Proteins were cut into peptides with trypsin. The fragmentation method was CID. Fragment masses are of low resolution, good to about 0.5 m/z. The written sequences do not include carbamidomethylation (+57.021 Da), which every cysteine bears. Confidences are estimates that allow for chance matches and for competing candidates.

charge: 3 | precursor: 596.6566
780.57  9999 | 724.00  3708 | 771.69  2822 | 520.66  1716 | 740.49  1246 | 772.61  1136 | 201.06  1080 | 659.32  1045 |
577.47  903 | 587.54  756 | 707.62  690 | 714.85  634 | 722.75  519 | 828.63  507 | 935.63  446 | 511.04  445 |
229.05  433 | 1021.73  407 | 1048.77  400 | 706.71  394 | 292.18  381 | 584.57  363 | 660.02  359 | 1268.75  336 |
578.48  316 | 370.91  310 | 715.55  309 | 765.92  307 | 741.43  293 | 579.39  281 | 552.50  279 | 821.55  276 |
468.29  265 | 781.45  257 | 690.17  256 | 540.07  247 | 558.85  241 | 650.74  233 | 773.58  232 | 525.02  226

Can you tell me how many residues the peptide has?
Its length is 15 residues.

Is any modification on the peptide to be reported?
Yes, it is modified: a heavy SILAC label on K8 and a heavy SILAC label on K15.

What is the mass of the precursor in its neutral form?
Neutral mass = 3 × (m/z − 1.00728) = 1786.948 Da.

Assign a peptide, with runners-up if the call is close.
DIIEDVNK(+8)IYGLDHK(+8)
Probability correct: 99%

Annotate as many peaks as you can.
a2 201.06
b2 229.05
y2 292.18
y6++ 370.91
b8++ 468.29
y4 or y13+++ 520.66
b9++ 525.02
y5 577.47
y5 M+1 578.48
y11++ 659.32
y12++ 724.00
y6 740.49
y6 M+1 741.43
y13-H2O++ 771.69
y13++ 780.57
b8 935.63
b9 1048.77
b11 1268.75

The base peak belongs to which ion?
m/z 780.57 is due to y13++, that is, the last 13 residues (IEDVNKIYGLDHK), charge 2+.